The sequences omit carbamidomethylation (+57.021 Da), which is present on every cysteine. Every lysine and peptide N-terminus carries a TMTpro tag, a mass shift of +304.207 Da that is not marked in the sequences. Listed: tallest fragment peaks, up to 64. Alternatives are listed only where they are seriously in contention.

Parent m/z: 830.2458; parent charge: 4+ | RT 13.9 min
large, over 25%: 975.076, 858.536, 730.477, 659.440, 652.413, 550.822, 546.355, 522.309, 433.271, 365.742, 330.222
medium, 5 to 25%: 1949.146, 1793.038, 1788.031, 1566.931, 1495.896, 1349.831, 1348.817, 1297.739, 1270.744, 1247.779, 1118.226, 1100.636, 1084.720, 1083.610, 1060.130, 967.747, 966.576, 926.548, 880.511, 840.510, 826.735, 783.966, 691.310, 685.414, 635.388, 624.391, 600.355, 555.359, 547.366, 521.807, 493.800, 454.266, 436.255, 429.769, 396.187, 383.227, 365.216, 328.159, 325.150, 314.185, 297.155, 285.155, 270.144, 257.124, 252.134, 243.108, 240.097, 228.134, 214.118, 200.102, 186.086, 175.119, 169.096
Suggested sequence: QLLAQQGGVAVPATLAFTYKPPGLLR
Est. probability: 99%
Modifications: only the fixed ones; Molecular formula: C142[13C]14H255N35[15N]4O39; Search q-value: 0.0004; From protein: Carnosine synthase 1 (CARNS1, A5YM72); Protein positions: 95-120; Organism: Homo sapiens; Precursor neutral mass: 3316.954 Da; Stretches of unproven order: Q6-G8, A13-T14, P22-L25
Peak annotations: 659.44 = b3, 546.36 = b2, 975.08 = y15 2+, 730.48 = b4, 652.41 = y6, 858.54 = b5, 433.27 = b1, 270.14 = internal PAT, 1949.15 = y15, 783.97 = y11 2+, 1100.64 = b8, 1495.90 = y10, 169.10 = internal PA, 1348.82 = y9, 1349.83 = y9 isotope, 200.10 = internal AQ, 635.39 = y6-NH3, 1247.78 = y8, 285.16 = internal GGVA, 1566.93 = y11, 252.13 = internal PPG, 228.13 = internal GVA, 966.58 = y15-NH3 2+, 186.09 = internal QG, 1084.72 = y7, 1060.13 = y17 2+, 840.51 = y12 2+, 555.36 = y5, 214.12 = internal GGV, 243.11 = internal QGG, 1270.74 = b10, 328.16 = internal AQQ, 454.27 = internal PATLA, 624.39 = y8 2+, 365.22 = internal PPGL, 383.23 = internal PATL, 257.12 = internal QQ, 926.55 = y14 2+, 1083.61 = b8-NH3, 175.12 = y1

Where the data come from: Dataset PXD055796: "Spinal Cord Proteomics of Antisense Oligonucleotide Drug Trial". organism=Homo sapiens. Sample conditions: run type: fraction series; material: spinal cord tissue; extract: high-pH reversed-phase peptide fraction; fraction: 57. Peptides were generated by digestion with trypsin. The instrument was Orbitrap Astral, and the fragmentation method was HCD.